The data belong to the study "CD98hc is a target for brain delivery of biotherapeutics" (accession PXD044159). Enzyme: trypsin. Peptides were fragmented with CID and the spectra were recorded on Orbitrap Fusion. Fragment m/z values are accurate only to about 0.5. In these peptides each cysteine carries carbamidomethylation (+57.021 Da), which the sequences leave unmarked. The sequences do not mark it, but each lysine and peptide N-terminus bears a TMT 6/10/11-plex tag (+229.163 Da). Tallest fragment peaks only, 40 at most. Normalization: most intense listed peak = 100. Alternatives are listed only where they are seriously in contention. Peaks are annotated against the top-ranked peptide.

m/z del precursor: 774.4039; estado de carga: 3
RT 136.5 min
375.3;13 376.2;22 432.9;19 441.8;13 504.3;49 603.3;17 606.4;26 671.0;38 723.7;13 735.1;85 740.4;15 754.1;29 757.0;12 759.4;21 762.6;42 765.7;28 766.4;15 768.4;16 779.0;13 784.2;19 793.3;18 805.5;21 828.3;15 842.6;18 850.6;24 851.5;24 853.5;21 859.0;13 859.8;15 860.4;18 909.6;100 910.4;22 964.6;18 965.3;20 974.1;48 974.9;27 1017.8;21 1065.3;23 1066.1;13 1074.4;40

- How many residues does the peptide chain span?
  A total of 18 residues.

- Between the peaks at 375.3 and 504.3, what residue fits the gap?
  The interval measures 129.0 and matches glutamate (E), residue mass 129.0.

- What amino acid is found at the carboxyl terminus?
  Arginine (R)

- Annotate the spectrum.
  - 375.3: y3
- 504.3: y4
- 603.3: y5
- 853.5: y7
- 441.8: b6++
- 671.0: b10++
- 735.1: b11++
- 860.4: b13++
- 909.6: b14++
- 974.1: b15++
- 1017.8: b16++
- 1074.4: b17++
- 964.6: y8-NH3
- 1065.3: b17-H2O++
- 606.4: y10++ or b9++

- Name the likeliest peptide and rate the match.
  HVAMTLLDTEQSYVESLR
Reliability: 99%

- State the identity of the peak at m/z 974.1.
  At m/z 974.1 the ion is b15++, which denotes the first 15 residues (HVAMTLLDTEQSYVE), charge 2+.

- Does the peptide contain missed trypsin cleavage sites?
  Missed sites: 0.

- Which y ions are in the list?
  y3, y4, y5 and y7.

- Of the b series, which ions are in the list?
  b6, b10, b11, b13, b14, b15, b16 and b17.